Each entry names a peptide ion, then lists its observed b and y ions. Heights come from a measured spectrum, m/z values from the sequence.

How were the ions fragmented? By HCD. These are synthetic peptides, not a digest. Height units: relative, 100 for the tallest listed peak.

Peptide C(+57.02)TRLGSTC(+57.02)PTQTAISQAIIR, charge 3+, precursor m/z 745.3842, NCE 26
175.1190	21	y1
288.2030	17	y2
401.2871	11	y3
418.1867	2	b3
468.7049	13	b8 2+
472.3242	18	y4
517.2313	2	b9 2+
531.2708	6	b4
550.8248	2	y10 2+
567.7552	22	b10 2+
588.2922	7	b5
600.3828	22	y5
631.7844	16	b11 2+
649.8750	42	y12 2+
675.3243	6	b6
682.3083	35	b12 2+
687.4148	100	y6
717.8268	36	b13 2+
729.8903	9	y13 2+
774.3689	9	b14 2+
776.3719	23	b7
800.4988	90	y7
817.8849	5	b15 2+
871.5359	59	y8
917.4327	7	b17 2+
936.4026	94	b8
972.5837	70	y9
973.9748	2	b18 2+
1100.6422	21	y10
1134.5031	15	b10
1201.6899	3	y11
1262.5616	6	b11
1298.7427	9	y12
1434.6464	6	b13

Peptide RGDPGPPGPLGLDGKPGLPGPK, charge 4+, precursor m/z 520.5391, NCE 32
147.1128	10	y1
244.1656	5	y2
290.6455	5	b6 2+
329.1568	18	b3
333.2027	5	y7 2+
398.2398	19	y4
425.7609	3	y9 2+
449.2661	3	y14 3+
483.2310	100	b5
532.9751	5	y17 3+
568.3271	13	y12 2+
624.8691	7	y13 2+
665.3981	27	y7
673.3956	18	y14 2+
677.3365	4	b7
701.9062	13	y15 2+
734.3580	7	b8
750.4327	66	y16 2+
798.9590	4	y17 2+
850.5145	9	y9
965.5414	9	y10
1078.6255	4	y11
1135.6470	7	y12

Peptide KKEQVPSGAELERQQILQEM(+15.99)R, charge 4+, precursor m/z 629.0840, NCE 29
129.1022	72	b2 2+
175.1190	35	y1
257.1972	9	b2
307.1870	21	b5 2+
322.1544	11	y2
346.6734	7	y5 2+
355.7134	11	b6 2+
399.2294	14	b7 2+
451.1969	11	y3
463.2587	8	b9 2+
514.2984	11	b4
527.7800	23	b10 2+
570.3041	22	b15 3+
579.2555	35	y4
584.3220	13	b11 2+
609.3246	13	y9 2+
613.3668	81	b5
634.3231	100	y16 3+
673.8459	28	y10 2+
692.3396	41	y5
730.3879	69	y11 2+
731.3939	14	b19 3+
790.9232	12	b14 2+
794.9092	49	y12 2+
805.4236	13	y6
830.4278	22	y13 2+
854.9525	38	b15 2+
858.9385	69	y14 2+
902.4545	89	y15 2+
911.4945	34	b16 2+
950.9809	79	y16 2+

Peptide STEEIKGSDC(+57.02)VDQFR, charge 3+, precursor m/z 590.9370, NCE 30
175.1190	37	y1
189.0870	51	b2
283.1401	13	y4 2+
322.1874	9	y2
447.1722	12	b4
450.2459	46	y3
565.2729	97	y4
606.2773	58	y10 2+
662.8193	58	y11 2+
664.3413	30	y5
727.3406	40	y12 2+
791.8619	100	y13 2+
824.3719	20	y6
842.3858	11	y14 2+
947.4316	8	b9
1083.4524	45	y9
1107.4623	11	b10
1211.5474	12	y10

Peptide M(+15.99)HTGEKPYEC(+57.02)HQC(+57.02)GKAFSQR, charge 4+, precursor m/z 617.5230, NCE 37
175.1190	30	y1
285.1016	65	b2
390.2096	21	y3
537.2780	56	y4
572.2133	14	b5
589.9279	42	y14 3+
608.3151	99	y5
609.7935	19	y10 2+
689.8088	38	y11 2+
694.6475	11	y17 3+
728.3301	20	y18 3+
754.3301	28	y12 2+
793.4315	33	y7
835.8618	33	y13 2+
884.3881	100	y14 2+
953.4622	43	y8
1081.5208	32	y9

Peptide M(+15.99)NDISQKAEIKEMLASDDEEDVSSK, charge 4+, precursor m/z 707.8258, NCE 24
147.1128	7	y1
234.1448	8	y2
262.0856	6	b2
321.1768	24	y3
377.1125	9	b3
420.2453	9	y4
452.7133	5	b8 2+
454.6958	7	y8 2+
490.1966	6	b4
517.2346	4	b9 2+
535.2722	26	y5
549.9409	5	b14 3+
555.7253	10	y10 2+
573.6199	10	b15 3+
573.7766	5	b10 2+
591.2438	5	y11 2+
602.6306	10	b16 3+
640.9729	13	b17 3+
664.3148	46	y6
679.3152	17	b18 3+
702.3454	13	b12 2+
705.2872	4	b6
708.6719	100	y19 3+
722.3294	7	b19 3+
767.8657	9	b13 2+
780.3688	5	y21 3+
793.3574	23	y7
824.4077	13	b14 2+
856.4058	13	y23 3+
859.9262	20	b15 2+
894.4201	6	y24 3+
898.4169	11	y16 2+
903.4423	6	b16 2+
908.3843	32	y8
960.9557	9	b17 2+
998.4568	6	y18 2+
1018.4692	18	b18 2+
1023.4113	19	y9
1082.9905	5	b19 2+
1110.4434	24	y10
1146.5459	7	b10
1181.4805	9	y11
1205.0253	4	b21 2+

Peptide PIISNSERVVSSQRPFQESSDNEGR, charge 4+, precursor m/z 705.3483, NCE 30
175.1190	2	y1
211.1441	25	b2
232.1404	4	y2
324.2282	3	b3
411.2602	1	b4
449.2431	2	b8 2+
475.2259	4	y4
498.7773	3	b9 2+
548.3115	1	b10 2+
693.3385	2	y18 3+
736.3527	1	y19 3+
764.3170	1	y7
765.3634	2	y20 3+
803.3777	7	y21 3+
832.3884	39	y22 3+
862.3851	5	y15 2+
870.0831	100	y23 3+
907.7778	25	y24 3+

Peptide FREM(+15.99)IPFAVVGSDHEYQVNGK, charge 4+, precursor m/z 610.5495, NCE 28
147.1128	7	y1
204.1343	8	y2
290.6310	12	b4 2+
318.1772	15	y3
347.1731	9	b5 2+
395.6995	27	b6 2+
417.2456	6	y4
433.2194	7	b3
444.8775	3	y12 3+
469.2336	10	b7 2+
487.7382	4	y8 2+
504.7522	28	b8 2+
554.2864	12	b9 2+
580.2548	41	b4
582.9531	52	y16 3+
588.7676	7	y10 2+
617.2784	87	y11 2+
666.8126	100	y12 2+
693.3389	68	b5
708.3675	7	y6
716.3468	44	y13 2+
751.8654	69	y14 2+
825.3995	32	y15 2+
837.4101	7	y7
873.9259	35	y16 2+
937.4600	12	b7
1008.4971	22	b8
1107.5656	9	b9
1233.5494	8	y11
1332.6179	6	y12

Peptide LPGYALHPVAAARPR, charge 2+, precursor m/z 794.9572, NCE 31
175.1190	13	y1
211.1441	4	b2
268.1656	5	b3
272.1717	13	y2
419.2563	5	y8 2+
487.7858	15	y9 2+
499.3099	4	y4
502.2660	23	b5
544.3278	7	y10 2+
570.3470	6	y5
579.8464	8	y11 2+
615.3501	17	b6
641.3842	7	y6
661.3780	14	y12 2+
689.8887	31	y13 2+
738.4152	58	y14 2+
740.4526	5	y7
752.4090	44	b7
837.5054	100	y8
974.5643	25	y9
1087.6483	8	y10
1317.7427	7	b13

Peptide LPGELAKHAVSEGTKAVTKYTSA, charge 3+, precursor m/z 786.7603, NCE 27
177.0870	37	y2
211.1441	29	b2
278.1347	28	y3
397.2082	48	b4
459.2638	35	b9 2+
508.7980	37	b10 2+
563.8088	55	y11 2+
581.3293	44	b6
616.8353	34	b12 2+
670.3406	34	y6
671.8461	38	y13 2+
695.8699	36	b14 2+
759.9174	72	b15 2+
769.4091	50	y7
795.4359	68	b16 2+
825.4283	100	y16 2+
840.4462	61	y8
844.9702	62	b17 2+
889.4758	49	y17 2+
895.4940	57	b18 2+
1041.0731	55	b20 2+
1074.5684	99	y21 2+

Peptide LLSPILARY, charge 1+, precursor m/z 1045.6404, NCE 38
182.0812	5	y1
227.1754	70	b2
314.2074	64	b3
338.1823	27	y2
409.2194	22	y3
411.2602	100	b4
522.3035	21	y4
524.3442	58	b5
635.3875	4	y5
637.4283	15	b6
708.4655	8	b7
732.4403	33	y6
819.4723	10	y7
864.5665	37	b8

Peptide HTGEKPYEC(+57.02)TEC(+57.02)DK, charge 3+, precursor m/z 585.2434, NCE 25
147.1128	13	y1
239.1139	40	b2
407.1981	17	b7 2+
422.1704	9	y3
471.7194	13	b8 2+
551.2130	9	y4
551.7347	8	b9 2+
553.2729	18	b5
601.2286	23	y9 2+
652.2607	12	y5
666.7799	13	b11 2+
758.3082	61	y12 2+
804.3087	24	b13 2+
808.8320	100	y13 2+
812.2913	17	y6
941.3339	19	y7
1201.4500	14	y9

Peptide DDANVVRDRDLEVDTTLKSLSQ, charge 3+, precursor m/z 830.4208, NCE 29
147.0764	45	y1
231.0612	5	b2
234.1084	56	y2
302.0983	3	b3
347.1925	5	y3
416.1412	3	b4
434.2245	5	y4
521.2573	4	b9 2+
562.3195	12	y5
578.7707	33	b10 2+
675.4036	3	y6
699.8340	15	b12 2+
749.3682	13	b13 2+
770.3792	3	b7
802.9282	9	y14 2+
806.8817	75	b14 2+
857.4056	14	b15 2+
877.4989	11	y8
885.4061	12	b8
907.9294	41	b16 2+
964.4714	100	b17 2+
992.5259	4	y9
1028.5189	67	b18 2+
1072.0349	18	b19 2+
1128.5769	17	b20 2+
1156.5342	4	b10
1172.0930	8	b21 2+
1333.7209	5	y12